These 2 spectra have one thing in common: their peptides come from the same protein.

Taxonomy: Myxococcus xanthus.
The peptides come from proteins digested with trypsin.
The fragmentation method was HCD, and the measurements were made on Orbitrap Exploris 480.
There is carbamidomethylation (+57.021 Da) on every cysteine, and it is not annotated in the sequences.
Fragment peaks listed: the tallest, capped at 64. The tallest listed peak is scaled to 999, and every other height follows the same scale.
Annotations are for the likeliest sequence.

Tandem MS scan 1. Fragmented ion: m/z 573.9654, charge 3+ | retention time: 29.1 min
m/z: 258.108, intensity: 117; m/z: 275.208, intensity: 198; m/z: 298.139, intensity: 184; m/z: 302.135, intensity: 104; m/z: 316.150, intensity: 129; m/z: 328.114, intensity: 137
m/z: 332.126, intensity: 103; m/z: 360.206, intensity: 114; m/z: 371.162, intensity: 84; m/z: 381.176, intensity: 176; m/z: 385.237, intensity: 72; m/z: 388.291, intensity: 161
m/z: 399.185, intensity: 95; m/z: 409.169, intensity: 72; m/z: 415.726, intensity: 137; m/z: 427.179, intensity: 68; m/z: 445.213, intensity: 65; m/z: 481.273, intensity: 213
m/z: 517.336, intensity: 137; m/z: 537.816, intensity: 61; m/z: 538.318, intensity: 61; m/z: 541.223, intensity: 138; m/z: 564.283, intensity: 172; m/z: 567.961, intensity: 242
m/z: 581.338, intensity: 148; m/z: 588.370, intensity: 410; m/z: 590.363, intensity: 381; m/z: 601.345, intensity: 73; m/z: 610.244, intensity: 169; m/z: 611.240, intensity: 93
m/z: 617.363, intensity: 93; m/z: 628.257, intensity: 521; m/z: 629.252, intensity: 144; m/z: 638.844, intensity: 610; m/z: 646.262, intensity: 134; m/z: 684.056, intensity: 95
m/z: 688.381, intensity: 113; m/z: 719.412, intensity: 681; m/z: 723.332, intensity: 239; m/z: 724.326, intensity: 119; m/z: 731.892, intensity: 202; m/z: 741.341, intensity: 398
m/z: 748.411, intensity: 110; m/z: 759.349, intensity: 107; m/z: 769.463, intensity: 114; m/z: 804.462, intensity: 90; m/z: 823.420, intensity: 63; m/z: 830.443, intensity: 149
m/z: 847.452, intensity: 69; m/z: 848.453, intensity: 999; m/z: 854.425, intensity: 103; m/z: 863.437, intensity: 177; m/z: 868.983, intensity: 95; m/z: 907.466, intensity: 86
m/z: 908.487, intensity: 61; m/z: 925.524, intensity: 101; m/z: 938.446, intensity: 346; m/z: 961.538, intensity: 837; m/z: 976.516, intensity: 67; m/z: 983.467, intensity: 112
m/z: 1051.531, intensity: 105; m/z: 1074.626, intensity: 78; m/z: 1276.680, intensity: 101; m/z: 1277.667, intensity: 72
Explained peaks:
m/z 275.208: y2 +KK
m/z 388.291: y3 +L
m/z 517.336: y4 +E
m/z 588.370: y5 +A
m/z 719.412: y6 +M
m/z 360.206: y6(2+)
m/z 848.453: y7 +E
m/z 961.538: y8 +L
m/z 481.273: y8(2+)
m/z 1074.626: y9 +I
m/z 537.816: y9(2+)
m/z 1276.680: y11 +DS
m/z 638.844: y11(2+)
m/z 688.381: y12(2+) +V
m/z 731.892: y13(2+) +S
m/z 258.108: b2 +QE
m/z 646.262: b6
m/z 759.349: b7 +I
m/z 830.443: y7-H2O
m/z 415.726: y7-H2O(2+)
m/z 328.114: b3-NH3
m/z 427.179: b4-NH3
m/z 541.223: b5-H2O
m/z 628.257: b6-H2O
m/z 741.341: b7-H2O
m/z 854.425: b8-H2O
m/z 983.467: b9-H2O
m/z 567.961: precursor-H2O(3+)
m/z 298.139: ESV-H2O internal
m/z 302.135: SVD internal
m/z 316.150: ESV internal
m/z 332.126: EMA internal
m/z 445.213: LEMA internal
m/z 538.318: y9(2+) 13C
Likeliest peptide: QESVDSILEMAELKK
Confidence in the match: almost certain, 99%
Runners-up: none found
Looks chimeric with: GLLDFQLNAR (2+, m/z 573.82): y5 601.345, y6 748.411, y7 863.437, y8 976.516

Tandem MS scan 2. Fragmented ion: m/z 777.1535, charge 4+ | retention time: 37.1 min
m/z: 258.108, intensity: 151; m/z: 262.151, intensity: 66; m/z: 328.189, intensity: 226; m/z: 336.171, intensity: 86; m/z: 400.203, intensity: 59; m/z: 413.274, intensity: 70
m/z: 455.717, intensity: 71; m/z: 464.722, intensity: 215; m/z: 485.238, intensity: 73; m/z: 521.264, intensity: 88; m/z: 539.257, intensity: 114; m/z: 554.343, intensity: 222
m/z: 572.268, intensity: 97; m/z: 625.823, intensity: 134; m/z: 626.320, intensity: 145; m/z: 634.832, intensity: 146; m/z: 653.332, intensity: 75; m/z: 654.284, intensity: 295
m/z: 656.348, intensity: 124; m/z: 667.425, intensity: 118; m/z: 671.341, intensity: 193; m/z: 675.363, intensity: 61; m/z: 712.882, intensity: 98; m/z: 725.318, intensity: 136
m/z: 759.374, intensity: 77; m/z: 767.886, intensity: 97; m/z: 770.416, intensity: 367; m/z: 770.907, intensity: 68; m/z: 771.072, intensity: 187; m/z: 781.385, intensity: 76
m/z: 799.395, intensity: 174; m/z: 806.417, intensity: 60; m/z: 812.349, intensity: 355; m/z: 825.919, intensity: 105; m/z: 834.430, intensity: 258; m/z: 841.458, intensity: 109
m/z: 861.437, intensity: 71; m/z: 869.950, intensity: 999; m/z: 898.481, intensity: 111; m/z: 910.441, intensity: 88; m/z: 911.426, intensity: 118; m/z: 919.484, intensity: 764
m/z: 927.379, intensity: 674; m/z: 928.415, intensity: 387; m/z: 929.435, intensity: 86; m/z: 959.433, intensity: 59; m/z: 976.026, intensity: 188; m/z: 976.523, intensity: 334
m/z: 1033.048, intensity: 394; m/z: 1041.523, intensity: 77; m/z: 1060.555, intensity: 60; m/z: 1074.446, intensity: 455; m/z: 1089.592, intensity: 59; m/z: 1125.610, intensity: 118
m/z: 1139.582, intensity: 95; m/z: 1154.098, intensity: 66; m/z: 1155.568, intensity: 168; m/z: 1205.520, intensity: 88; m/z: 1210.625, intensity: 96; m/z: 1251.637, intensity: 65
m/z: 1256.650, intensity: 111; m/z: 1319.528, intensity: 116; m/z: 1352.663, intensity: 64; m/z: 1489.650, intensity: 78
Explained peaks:
m/z 554.343: y5
m/z 667.425: y6 +L
m/z 976.523: y9 +GHD
m/z 1210.625: y11 +AY
m/z 656.348: y12(2+) +T
m/z 712.882: y13(2+) +L
m/z 834.430: y15(2+) +QD
m/z 869.950: y16(2+) +A
m/z 919.484: y17(2+) +V
m/z 976.026: y18(2+) +L
m/z 1033.048: y19(2+) +N
m/z 1089.592: y20(2+) +L
m/z 1154.098: y21(2+) +E
m/z 572.268: b6
m/z 671.341: b7 +V
m/z 799.395: b8 +Q
m/z 1041.523: b10 +EL
m/z 1155.568: b11 +N
m/z 825.919: y15-NH3(2+)
m/z 861.437: y16-NH3(2+)
m/z 653.332: b7-H2O
m/z 781.385: b8-H2O
m/z 1251.637: b12-NH3
m/z 258.108: QE internal
m/z 485.238: QELN internal
Likeliest peptide: QLADSGVQELNLVAQDLTAYGHDLPGRPK
Confidence in the match: almost certain, 99%
Runners-up: none found
Looks chimeric with: LVDISLEAGLNMFDSADNYSR (3+, m/z 777.37): y2 262.151, b3 328.189, y4 539.257, y5 654.284, y6 725.318, y7 812.349, y8 927.379, y9 1074.446, b11 1125.610, b12 1256.650, y11 1319.528, y13 1489.650

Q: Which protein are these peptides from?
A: Ribosomal protein uS12 methylthiotransferase RimO (rimO, Q1DC90).

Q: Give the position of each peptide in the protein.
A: QESVDSILEMAELKK (60-74), QLADSGVQELNLVAQDLTAYGHDLPGRPK (188-216).

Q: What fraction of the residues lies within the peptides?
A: 9% (44 of 476 residues).